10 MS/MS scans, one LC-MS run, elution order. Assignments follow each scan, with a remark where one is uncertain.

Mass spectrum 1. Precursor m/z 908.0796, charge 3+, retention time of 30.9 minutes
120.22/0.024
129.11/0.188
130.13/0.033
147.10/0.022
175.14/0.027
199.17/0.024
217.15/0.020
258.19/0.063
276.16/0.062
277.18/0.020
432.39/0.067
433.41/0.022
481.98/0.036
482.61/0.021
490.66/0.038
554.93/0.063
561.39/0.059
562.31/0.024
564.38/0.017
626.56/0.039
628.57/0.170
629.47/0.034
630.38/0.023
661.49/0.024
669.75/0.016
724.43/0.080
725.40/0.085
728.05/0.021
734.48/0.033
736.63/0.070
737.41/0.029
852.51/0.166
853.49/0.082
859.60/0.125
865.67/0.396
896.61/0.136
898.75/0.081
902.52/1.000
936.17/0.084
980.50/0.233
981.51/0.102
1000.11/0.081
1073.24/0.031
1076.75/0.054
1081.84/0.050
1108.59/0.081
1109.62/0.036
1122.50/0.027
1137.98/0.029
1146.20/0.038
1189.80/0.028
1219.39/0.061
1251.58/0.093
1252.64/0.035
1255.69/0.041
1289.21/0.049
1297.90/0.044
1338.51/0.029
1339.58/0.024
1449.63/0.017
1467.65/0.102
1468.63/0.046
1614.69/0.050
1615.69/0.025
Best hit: EKLCYVALDSEQEM[+15.9949]AMAASSSSVEK
Est. probability: 0.50
Not ruled out: EKLCYVALDSEQEMAM[+15.9949]AASSSSVEK, 0.35
What each peak is (best match): {"865.67": "y_9", "129.11": "y_1-18", "1251.58": "b_11", "276.16": "y_2", "626.56": "b_11^2", "1252.64": "b_11 isotope", "1122.50": "b_10", "147.10": "y_1"}

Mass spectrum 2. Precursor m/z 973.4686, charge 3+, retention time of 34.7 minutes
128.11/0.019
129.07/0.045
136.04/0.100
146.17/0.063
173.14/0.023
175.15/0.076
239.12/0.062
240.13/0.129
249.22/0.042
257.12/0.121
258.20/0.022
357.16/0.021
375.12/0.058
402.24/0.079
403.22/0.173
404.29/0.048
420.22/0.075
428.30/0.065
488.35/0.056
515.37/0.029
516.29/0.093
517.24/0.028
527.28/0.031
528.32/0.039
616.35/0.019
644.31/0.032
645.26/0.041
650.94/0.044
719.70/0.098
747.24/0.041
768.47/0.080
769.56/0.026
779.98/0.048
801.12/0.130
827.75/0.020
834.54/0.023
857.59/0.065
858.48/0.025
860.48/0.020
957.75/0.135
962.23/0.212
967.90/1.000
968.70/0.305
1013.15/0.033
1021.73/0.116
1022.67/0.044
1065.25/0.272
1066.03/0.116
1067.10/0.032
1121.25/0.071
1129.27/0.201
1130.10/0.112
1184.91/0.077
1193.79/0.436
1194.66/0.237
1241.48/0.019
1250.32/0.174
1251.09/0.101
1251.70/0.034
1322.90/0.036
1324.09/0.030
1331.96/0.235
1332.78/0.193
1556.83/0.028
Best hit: QQYIEQSQAEIYHNRFDAVQSAHR
Est. probability: 0.99
PTMs: none
What each peak is: {"967.90": "precursor-18^3", "1193.79": "y_20^2", "1065.25": "y_18^2", "1331.96": "y_22^2", "1129.27": "y_19^2", "1250.32": "y_21^2", "403.22": "b_3-17", "957.75": "y_16^2", "801.12": "y_13^2 or b_13-18^2", "240.13": "b_2-17", "257.12": "b_2", "1021.73": "y_17^2", "136.04": "imm(Y)", "719.70": "y_12^2", "768.47": "y_7", "402.24": "b_3-18", "175.15": "y_1", "420.22": "b_3", "857.59": "y_14^2", "239.12": "b_2-18", "404.29": "b_3-17 isotope", "650.94": "y_11^2", "645.26": "b_5-17", "644.31": "b_5-18", "515.37": "b_4-18", "769.56": "y_7 isotope", "860.48": "b_7-17"}

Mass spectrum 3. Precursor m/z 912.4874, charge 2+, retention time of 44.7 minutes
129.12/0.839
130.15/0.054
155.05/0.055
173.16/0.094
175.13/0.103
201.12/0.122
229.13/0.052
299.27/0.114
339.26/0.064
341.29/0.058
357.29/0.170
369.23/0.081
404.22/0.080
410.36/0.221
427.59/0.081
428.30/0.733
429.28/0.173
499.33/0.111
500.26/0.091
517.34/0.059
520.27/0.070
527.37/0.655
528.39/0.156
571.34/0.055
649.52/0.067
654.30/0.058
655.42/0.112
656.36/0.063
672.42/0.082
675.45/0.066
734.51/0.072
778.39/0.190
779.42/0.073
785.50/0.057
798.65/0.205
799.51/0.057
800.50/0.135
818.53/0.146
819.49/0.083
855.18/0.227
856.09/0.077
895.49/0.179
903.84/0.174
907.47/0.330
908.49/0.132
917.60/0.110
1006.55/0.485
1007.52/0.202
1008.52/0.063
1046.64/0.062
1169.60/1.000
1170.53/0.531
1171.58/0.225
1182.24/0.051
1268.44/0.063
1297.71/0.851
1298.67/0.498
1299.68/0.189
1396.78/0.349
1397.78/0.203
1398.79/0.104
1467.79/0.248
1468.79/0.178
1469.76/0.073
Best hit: DLKAVKYVECSALTQR
Est. probability: 0.90
What each peak is: {"1169.60": "y_10", "1297.71": "y_11", "428.30": "b_4", "527.37": "b_5", "1170.53": "y_10 isotope", "1298.67": "y_11 isotope", "1006.55": "y_9", "1396.78": "y_12", "907.47": "y_8", "1467.79": "y_13", "855.18": "y_15^2", "410.36": "b_4-18", "798.65": "y_14^2", "1397.78": "y_12 isotope", "1007.52": "y_9 isotope", "778.39": "y_7", "1468.79": "y_13 isotope", "903.84": "precursor-18^2", "429.28": "b_4 isotope", "357.29": "b_3", "528.39": "b_5 isotope", "818.53": "b_7", "800.50": "b_7-18", "908.49": "y_8 isotope", "201.12": "a_2", "655.42": "b_6", "499.33": "a_5 or y_4-18", "917.60": "b_8", "175.13": "y_1", "819.49": "b_7 isotope", "404.22": "y_3", "779.42": "y_7 isotope", "734.51": "y_13^2", "649.52": "y_11^2", "675.45": "y_6", "339.26": "b_3-18", "656.36": "b_6 isotope", "1046.64": "b_9", "517.34": "y_4", "654.30": "b_12^2", "571.34": "y_5-17", "229.13": "b_2"}

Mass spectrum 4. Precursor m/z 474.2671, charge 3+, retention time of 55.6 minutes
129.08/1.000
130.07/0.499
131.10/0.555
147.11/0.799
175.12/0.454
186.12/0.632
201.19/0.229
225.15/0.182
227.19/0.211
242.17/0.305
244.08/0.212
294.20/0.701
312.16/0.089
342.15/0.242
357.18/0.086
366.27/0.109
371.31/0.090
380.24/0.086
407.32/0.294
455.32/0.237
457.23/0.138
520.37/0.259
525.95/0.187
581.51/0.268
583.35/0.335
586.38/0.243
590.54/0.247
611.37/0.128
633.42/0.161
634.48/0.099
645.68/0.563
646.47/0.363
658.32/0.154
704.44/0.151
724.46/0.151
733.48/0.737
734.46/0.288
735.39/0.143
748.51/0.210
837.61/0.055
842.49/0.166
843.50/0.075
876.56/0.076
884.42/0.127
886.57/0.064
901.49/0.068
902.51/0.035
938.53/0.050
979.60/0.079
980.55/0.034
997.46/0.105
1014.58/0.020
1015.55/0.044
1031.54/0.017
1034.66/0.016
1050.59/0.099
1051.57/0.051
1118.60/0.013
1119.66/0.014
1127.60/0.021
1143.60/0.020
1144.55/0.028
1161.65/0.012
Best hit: LQEACKDILLFK
Est. probability: 0.90
What each peak is: {"129.08": "y_1-18", "147.11": "y_1", "294.20": "y_2", "186.12": "b_3^2", "242.17": "b_2", "407.32": "y_3", "581.51": "y_10-18^2", "520.37": "y_4", "590.54": "y_10^2", "748.51": "y_6", "525.95": "y_9^2", "225.15": "b_2-17", "633.42": "y_5", "884.42": "b_8-17", "1050.59": "y_9", "371.31": "b_3", "979.60": "y_8", "876.56": "y_7", "901.49": "b_8", "1051.57": "y_9 isotope", "902.51": "b_8 isotope", "980.55": "y_8 isotope", "1127.60": "b_10", "1014.58": "b_9"}

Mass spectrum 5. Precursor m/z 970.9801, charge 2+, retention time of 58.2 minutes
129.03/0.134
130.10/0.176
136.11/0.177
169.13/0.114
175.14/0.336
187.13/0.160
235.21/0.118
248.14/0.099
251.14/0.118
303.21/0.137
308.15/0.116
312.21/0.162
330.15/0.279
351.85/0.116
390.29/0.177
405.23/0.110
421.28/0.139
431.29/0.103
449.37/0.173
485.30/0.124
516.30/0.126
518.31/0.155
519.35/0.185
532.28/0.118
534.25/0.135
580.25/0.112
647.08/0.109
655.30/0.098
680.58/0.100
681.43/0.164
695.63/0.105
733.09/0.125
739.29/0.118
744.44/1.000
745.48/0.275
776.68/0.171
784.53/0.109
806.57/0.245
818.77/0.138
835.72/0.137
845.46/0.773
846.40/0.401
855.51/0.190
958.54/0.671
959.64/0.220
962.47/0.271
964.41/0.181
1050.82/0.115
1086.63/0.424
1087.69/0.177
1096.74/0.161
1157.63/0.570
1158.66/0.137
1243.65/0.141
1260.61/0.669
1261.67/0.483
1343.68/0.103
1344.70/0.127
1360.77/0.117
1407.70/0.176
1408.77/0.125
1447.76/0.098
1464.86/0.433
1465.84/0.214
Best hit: LTDFGFCAQITPEQSKR
Est. probability: 0.90
What each peak is: {"744.44": "y_6", "845.46": "y_7", "958.54": "y_8", "1260.61": "y_11", "1157.63": "y_10", "1261.67": "y_11 isotope", "1464.86": "y_13", "1086.63": "y_9", "846.40": "y_7 isotope", "175.14": "y_1", "330.15": "b_3", "745.48": "y_6 isotope", "806.57": "y_14^2", "959.64": "y_8 isotope", "1465.84": "y_13 isotope", "390.29": "y_3", "1087.69": "y_9 isotope", "1407.70": "y_12", "681.43": "b_6", "312.21": "b_3-18", "187.13": "a_2", "518.31": "y_4", "1243.65": "y_11-17", "1158.66": "y_10 isotope", "303.21": "y_2", "534.25": "b_5", "516.30": "b_5-18", "733.09": "y_13^2", "1408.77": "y_12 isotope"}

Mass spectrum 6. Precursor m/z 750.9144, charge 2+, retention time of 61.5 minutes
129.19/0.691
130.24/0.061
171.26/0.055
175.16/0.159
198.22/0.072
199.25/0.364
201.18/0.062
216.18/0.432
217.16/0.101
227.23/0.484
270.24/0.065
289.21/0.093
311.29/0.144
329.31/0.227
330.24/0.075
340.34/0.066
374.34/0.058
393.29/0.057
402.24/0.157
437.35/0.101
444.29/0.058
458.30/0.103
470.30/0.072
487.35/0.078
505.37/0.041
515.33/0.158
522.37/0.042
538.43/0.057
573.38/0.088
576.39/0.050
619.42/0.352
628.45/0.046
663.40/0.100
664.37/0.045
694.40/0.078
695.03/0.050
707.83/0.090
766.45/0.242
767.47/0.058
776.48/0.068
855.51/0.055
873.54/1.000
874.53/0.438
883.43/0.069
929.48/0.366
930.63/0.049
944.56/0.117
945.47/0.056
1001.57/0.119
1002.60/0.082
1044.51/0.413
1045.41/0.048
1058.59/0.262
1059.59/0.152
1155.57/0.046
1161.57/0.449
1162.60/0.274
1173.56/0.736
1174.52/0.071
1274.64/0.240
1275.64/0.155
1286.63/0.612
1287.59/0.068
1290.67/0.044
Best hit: LLLCGGAPLSATTQR
Est. probability: 0.90
What each peak is: {"873.54": "y_8", "227.23": "b_2", "1161.57": "y_12", "874.53": "y_8 isotope", "199.25": "a_2", "1162.60": "y_12 isotope", "1058.59": "y_11", "1274.64": "y_13", "175.16": "y_1", "1275.64": "y_13 isotope", "1059.59": "y_11 isotope", "1001.57": "y_10", "944.56": "y_9", "437.35": "y_8^2", "663.40": "y_6", "1002.60": "y_10 isotope", "694.40": "y_14^2", "487.35": "y_4-18", "776.48": "y_7", "340.34": "b_3", "945.47": "y_9 isotope", "855.51": "y_8-18", "576.39": "y_5", "628.45": "b_7", "664.37": "y_6 isotope", "505.37": "y_4"}

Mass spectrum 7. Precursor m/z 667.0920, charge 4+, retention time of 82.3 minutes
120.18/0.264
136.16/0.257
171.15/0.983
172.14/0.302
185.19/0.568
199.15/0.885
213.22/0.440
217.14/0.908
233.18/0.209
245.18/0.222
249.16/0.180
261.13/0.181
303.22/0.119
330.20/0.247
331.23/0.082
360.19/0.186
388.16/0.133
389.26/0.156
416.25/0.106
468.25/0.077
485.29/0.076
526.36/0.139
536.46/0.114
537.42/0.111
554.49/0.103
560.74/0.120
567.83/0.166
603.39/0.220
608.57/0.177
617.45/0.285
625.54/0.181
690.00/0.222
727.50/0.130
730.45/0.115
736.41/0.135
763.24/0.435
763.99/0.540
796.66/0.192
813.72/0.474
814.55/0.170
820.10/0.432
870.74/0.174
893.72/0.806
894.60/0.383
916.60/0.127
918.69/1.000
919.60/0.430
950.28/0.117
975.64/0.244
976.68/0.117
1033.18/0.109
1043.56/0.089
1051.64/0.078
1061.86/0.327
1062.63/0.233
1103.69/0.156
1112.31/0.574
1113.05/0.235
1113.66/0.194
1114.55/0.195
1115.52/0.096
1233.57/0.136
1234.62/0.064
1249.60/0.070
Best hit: VVMITGDNPLTACHVAQELHFIEK
Est. probability: 0.90
What each peak is: {"918.69": "y_16^2", "171.15": "a_2", "199.15": "b_2", "1112.31": "y_20^2", "813.72": "y_14^2", "763.24": "y_13^2", "1061.86": "y_19^2", "120.18": "imm(F)", "330.20": "b_3", "975.64": "y_17^2", "1114.55": "y_9", "1113.66": "a_11", "389.26": "y_3", "526.36": "b_5-18", "536.46": "y_4", "1033.18": "y_18^2", "1115.52": "y_9 isotope", "1043.56": "y_8", "485.29": "y_12^3"}

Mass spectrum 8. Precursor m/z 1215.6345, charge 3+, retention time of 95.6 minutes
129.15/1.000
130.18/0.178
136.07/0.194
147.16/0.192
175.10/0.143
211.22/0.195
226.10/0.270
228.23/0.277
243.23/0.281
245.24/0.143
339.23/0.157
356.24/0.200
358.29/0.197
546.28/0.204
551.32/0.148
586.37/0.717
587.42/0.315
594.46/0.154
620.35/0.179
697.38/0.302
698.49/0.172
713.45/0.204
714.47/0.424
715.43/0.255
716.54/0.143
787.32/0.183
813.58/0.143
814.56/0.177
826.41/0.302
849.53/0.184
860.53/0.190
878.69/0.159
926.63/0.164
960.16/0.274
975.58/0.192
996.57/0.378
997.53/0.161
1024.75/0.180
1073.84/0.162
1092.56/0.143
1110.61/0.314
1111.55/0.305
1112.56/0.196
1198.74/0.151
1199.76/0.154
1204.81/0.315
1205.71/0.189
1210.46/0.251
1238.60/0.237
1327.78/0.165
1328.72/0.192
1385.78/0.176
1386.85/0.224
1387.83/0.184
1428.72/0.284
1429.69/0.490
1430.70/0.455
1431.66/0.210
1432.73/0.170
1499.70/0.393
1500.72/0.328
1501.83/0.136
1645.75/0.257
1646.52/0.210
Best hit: LNKPFLFDTKPLIVQYEVNFQNGIECGGAYVK
Est. probability: 0.90
What each peak is: {"129.15": "y_1-18", "1499.70": "y_14", "996.57": "y_10", "1500.72": "y_14 isotope", "1110.61": "y_11", "697.38": "y_7", "826.41": "y_8", "228.23": "b_2", "1645.75": "y_29^2", "1238.60": "y_12", "1386.85": "a_12", "713.45": "b_6", "356.24": "b_3", "211.22": "b_2-17", "136.07": "imm(Y)", "975.58": "b_8", "147.16": "y_1", "860.53": "b_7", "1385.78": "y_13", "698.49": "y_7 isotope", "1073.84": "b_18^2", "997.53": "y_10 isotope", "339.23": "b_3-17", "594.46": "y_6", "1092.56": "y_11-18"}

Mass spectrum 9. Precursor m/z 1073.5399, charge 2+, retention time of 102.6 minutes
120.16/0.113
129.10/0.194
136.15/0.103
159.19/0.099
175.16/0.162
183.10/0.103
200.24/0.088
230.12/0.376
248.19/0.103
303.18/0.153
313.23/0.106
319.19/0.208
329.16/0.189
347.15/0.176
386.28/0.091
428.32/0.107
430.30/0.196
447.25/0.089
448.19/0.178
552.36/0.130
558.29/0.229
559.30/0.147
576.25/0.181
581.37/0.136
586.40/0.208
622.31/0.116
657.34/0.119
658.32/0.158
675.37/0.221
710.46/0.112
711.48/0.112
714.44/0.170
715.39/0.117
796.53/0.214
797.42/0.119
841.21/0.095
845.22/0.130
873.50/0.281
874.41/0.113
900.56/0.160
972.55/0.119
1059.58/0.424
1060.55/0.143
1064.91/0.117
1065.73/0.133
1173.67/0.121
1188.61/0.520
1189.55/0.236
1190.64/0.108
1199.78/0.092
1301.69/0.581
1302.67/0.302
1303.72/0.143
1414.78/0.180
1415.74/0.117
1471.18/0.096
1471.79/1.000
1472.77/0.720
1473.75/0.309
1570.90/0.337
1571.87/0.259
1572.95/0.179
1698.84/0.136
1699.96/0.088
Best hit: GSCVTQVGLLESVYEMFRK
Est. probability: 0.90
What each peak is: {"1471.79": "y_12", "1472.77": "y_12 isotope", "1301.69": "y_10", "1188.61": "y_9", "1059.58": "y_8", "230.12": "b_3-18", "1570.90": "y_13", "1302.67": "y_10 isotope", "873.50": "y_6", "1571.87": "y_13 isotope", "1189.55": "y_9 isotope", "558.29": "b_6-18", "675.37": "b_7", "319.19": "a_4", "430.30": "b_5-18", "129.10": "y_1-18", "329.16": "b_4-18", "576.25": "b_6", "1414.78": "y_11", "448.19": "b_5", "347.15": "b_4", "714.44": "b_8-18", "900.56": "y_15^2", "658.32": "b_7-17", "303.18": "y_2", "1060.55": "y_8 isotope", "1698.84": "y_14", "581.37": "y_4", "657.34": "b_7-18", "972.55": "y_7", "1415.74": "y_11 isotope", "1064.91": "precursor-18^2", "874.41": "y_6 isotope", "120.16": "imm(F)", "710.46": "y_5", "248.19": "b_3", "136.15": "imm(Y)", "1699.96": "y_14 isotope"}

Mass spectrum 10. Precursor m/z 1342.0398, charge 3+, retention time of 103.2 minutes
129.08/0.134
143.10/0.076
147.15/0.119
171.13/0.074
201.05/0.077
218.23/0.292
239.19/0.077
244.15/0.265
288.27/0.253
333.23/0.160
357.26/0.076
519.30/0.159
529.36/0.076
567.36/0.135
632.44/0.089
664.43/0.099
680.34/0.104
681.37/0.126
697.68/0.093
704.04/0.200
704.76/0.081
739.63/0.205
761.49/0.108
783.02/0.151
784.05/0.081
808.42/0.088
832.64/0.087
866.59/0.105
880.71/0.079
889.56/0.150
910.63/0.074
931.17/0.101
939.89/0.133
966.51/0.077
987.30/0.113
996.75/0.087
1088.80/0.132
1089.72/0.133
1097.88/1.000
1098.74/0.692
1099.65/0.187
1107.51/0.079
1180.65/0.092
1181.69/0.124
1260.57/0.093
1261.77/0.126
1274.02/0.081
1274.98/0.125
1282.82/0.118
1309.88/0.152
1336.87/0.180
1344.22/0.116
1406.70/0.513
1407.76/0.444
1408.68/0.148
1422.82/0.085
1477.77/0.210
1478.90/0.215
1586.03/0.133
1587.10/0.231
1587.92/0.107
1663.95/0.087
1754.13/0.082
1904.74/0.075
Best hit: GIAEQTVVTLRNPNAVLTLVDDNLAPEYQKELWDAK
Est. probability: 0.90
PTMs: none
What each peak is: {"1406.70": "y_11", "1407.76": "y_11 isotope", "218.23": "y_2", "1478.90": "y_12 isotope", "1477.77": "y_12", "739.63": "y_12^2", "704.04": "y_11^2", "333.23": "y_3", "519.30": "y_4", "1309.88": "b_25^2", "783.02": "b_15^2", "889.56": "y_7", "129.08": "y_1-18", "939.89": "b_18^2", "1088.80": "b_30^3", "681.37": "b_7-18", "1261.77": "y_33^3", "147.15": "y_1", "1282.82": "b_12", "987.30": "b_19-18^2", "761.49": "y_6", "1180.65": "y_9", "632.44": "y_5", "1663.95": "b_16", "832.64": "b_16^2", "1422.82": "b_27^2", "201.05": "y_2-17", "143.10": "a_2", "171.13": "b_2", "910.63": "y_15^2"}

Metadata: The sample was prepared from Homo sapiens. The study asks whether the two splice isoforms of CDC42, the ubiquitous (CDC42u) and the brain isoform (CDC42b), bind different partners. GFP-tagged constitutively active forms of each isoform, and a GFP-only control, were expressed in HEK cells and pulled down with GFP-Trap beads. Co-precipitated proteins were identified by LC-MS/MS with 4 replicates per condition. GFP-Trap pull-down from transfected HEK cell lysates, on-bead trypsin/LysC digestion, C18 StageTip desalting; nanoLC C18 50 cm, 100 min gradient, Orbitrap Fusion with HCD and ion-trap MS/MS; Sequest HT/Proteome Discoverer search results (.msf). The sample: strain: HEK; material: cell lysate; extract: GFP-Trap immunoprecipitation, on-bead trypsin/LysC digest; time: 2 days after transfection. Digestion was done with trypsin. The instrument was Orbitrap Fusion, and the fragmentation method was HCD. Fragments were measured at unit resolution, so match them within 0.5 m/z.